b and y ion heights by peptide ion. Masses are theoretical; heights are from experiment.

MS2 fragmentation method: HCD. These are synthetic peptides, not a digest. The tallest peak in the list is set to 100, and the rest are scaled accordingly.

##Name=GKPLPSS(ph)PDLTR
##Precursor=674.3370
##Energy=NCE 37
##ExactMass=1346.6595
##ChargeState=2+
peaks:
> 175.119	53 [y1]
> 186.124	34 [b2]
> 276.167	12 [y2]
> 283.176	10 [b3]
> 389.251	47 [y3]
> 396.261	8 [b4]
> 476.710	95 [y8²⁺]
> 504.278	23 [y4]
> 533.252	9 [y9²⁺]
> 581.779	11 [y10²⁺]
> 601.330	100 [y5]
> 952.414	65 [y8]
> 1162.550	8 [y10]
//

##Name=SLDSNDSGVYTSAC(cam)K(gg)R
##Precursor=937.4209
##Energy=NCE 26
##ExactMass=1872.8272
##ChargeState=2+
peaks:
> 175.119	8 [y1]
> 201.123	4 [b2]
> 316.150	10 [b3]
> 403.182	3 [b4]
> 417.257	5 [y2]
> 517.225	5 [b5]
> 577.287	14 [y3]
> 578.282	3 [y9²⁺]
> 632.252	14 [b6]
> 648.325	13 [y4]
> 719.284	5 [b7]
> 735.357	34 [y5]
> 736.333	6 [y12²⁺]
> 776.306	4 [b8]
> 779.849	16 [y13²⁺]
> 836.404	48 [y6]
> 837.363	27 [y14²⁺]
> 875.374	18 [b9]
> 893.905	4 [y15²⁺]
> 999.468	100 [y7]
> 1038.438	8 [b10]
> 1098.536	12 [y8]
> 1139.485	3 [b11]
> 1155.557	30 [y9]
> 1242.590	27 [y10]
> 1357.616	17 [y11]
> 1471.659	7 [y12]
> 1558.691	3 [y13]
//

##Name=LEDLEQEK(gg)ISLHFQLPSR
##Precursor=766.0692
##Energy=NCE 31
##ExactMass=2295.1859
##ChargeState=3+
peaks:
> 175.119	12 [y1]
> 243.134	61 [b2]
> 358.161	100 [b3]
> 359.204	50 [y3]
> 442.741	23 [y7²⁺]
> 471.245	11 [b4]
> 472.288	21 [y4]
> 499.283	5 [y8²⁺]
> 542.799	18 [y9²⁺]
> 599.341	20 [y10²⁺]
> 600.346	30 [y5]
> 720.410	40 [y11²⁺]
> 747.415	53 [y6]
> 784.931	43 [y12²⁺]
> 848.960	47 [y13²⁺]
> 884.474	43 [y7]
> 913.481	82 [y14²⁺]
> 970.023	29 [y15²⁺]
> 997.558	12 [y8]
> 1027.537	66 [y16²⁺]
> 1084.590	45 [y9]
> 1092.058	15 [y17²⁺]
> 1099.527	4 [b8]
> 1197.674	23 [y10]
//

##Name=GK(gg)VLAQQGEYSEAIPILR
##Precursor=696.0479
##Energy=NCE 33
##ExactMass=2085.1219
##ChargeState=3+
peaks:
> 175.119	10 [y1]
> 249.674	11 [y4²⁺]
> 288.203	4 [y2]
> 300.167	6 [b2]
> 356.211	2 [b6²⁺]
> 399.235	11 [b3]
> 401.287	3 [y3]
> 420.240	1 [b7²⁺]
> 498.340	100 [y4]
> 512.319	12 [b4]
> 583.356	12 [b5]
> 611.424	23 [y5]
> 638.320	2 [b11²⁺]
> 682.461	38 [y6]
> 711.415	8 [b6]
> 811.504	23 [y7]
> 839.473	5 [b7]
> 896.495	3 [b8]
> 898.536	42 [y8]
> 1025.537	9 [b9]
> 1061.599	21 [y9]
> 1188.601	3 [b10]
> 1190.642	4 [y10]
> 1247.663	8 [y11]
> 1375.722	2 [y12]
> 1475.713	3 [b13]
//

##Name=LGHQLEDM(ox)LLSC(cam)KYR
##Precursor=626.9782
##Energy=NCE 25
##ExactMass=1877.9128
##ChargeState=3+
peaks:
> 308.172	2 [b3]
> 470.713	2 [b8²⁺]
> 543.775	1 [y8²⁺]
> 626.308	5 [y4]
> 627.313	100 [b11²⁺]
> 665.810	1 [y10²⁺]
> 713.340	5 [y5]
> 722.352	3 [y11²⁺]
> 786.381	4 [y12²⁺]
> 826.424	2 [y6]
//

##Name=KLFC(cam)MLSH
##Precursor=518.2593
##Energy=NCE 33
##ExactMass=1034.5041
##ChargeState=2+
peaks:
> 156.077	100 [y1]
> 242.186	10 [b2]
> 243.109	52 [y2]
> 356.193	13 [y3]
> 389.255	4 [b3]
> 397.670	1 [y6²⁺]
> 487.233	10 [y4]
> 549.285	2 [b4]
> 647.264	12 [y5]
> 680.326	3 [b5]
> 793.410	3 [b6]
> 794.332	25 [y6]
> 880.442	3 [b7]
> 907.416	11 [y7]
//

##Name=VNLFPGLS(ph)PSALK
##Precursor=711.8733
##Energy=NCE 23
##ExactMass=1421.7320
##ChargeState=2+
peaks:
> 147.113	3 [y1]
> 214.119	15 [b2]
> 327.203	41 [b3]
> 474.271	30 [b4]
> 475.241	8 [y9²⁺]
> 515.319	2 [y5]
> 548.776	4 [y10²⁺]
> 605.318	4 [y11²⁺]
> 662.339	5 [y12²⁺]
> 682.317	6 [y6]
> 852.423	4 [y8]
> 949.475	100 [y9]
> 1096.544	14 [y10]
> 1209.628	3 [y11]
//

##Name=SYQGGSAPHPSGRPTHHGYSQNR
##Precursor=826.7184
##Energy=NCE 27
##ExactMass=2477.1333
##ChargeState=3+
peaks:
> 797.385	80 [y14²⁺]
> 885.385	20 [b9]
> 914.441	100 [y16²⁺]
> 949.959	20 [y17²⁺]
> 1021.986	20 [y19²⁺]
> 1050.497	80 [y20²⁺]
> 1114.526	20 [y21²⁺]
//

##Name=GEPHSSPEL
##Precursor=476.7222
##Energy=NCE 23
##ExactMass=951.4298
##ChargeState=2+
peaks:
> 132.102	70 [y1]
> 187.071	25 [b2]
> 261.145	3 [y2]
> 284.124	1 [b3]
> 346.654	17 [b7²⁺]
> 358.197	16 [y3]
> 383.690	5 [y7²⁺]
> 411.175	38 [b8²⁺]
> 421.183	6 [b4]
> 445.229	2 [y4]
> 508.215	5 [b5]
> 532.261	1 [y5]
> 595.247	24 [b6]
> 692.300	7 [b7]
> 766.373	33 [y7]
> 821.342	100 [b8]
//

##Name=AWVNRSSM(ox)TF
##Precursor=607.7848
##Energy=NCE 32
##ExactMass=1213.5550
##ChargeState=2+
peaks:
> 166.086	24 [y1]
> 258.124	99 [b2]
> 267.134	27 [y2]
> 357.192	5 [b3]
> 474.721	2 [b8²⁺]
> 627.336	12 [b5]
> 714.368	6 [b6]
> 744.334	7 [y6]
> 801.400	16 [b7]
> 858.377	44 [y7]
> 948.436	24 [b8]
> 957.446	100 [y8]
> 1049.483	6 [b9]
//

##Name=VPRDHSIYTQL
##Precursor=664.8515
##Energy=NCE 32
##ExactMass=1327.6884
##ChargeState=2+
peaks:
> 132.102	8 [y1]
> 197.128	9 [b2]
> 260.160	30 [y2]
> 303.161	4 [b5²⁺]
> 346.677	49 [b6²⁺]
> 353.230	4 [b3]
> 361.208	13 [y3]
> 403.219	57 [b7²⁺]
> 468.257	13 [b4]
> 484.751	69 [b8²⁺]
> 524.271	5 [y4]
> 535.275	35 [b9²⁺]
> 599.304	35 [b10²⁺]
> 605.315	25 [b5]
> 637.356	46 [y5]
> 692.347	38 [b6]
> 805.432	100 [b7]
> 968.495	88 [b8]
> 1069.542	36 [b9]
> 1197.601	6 [b10]
//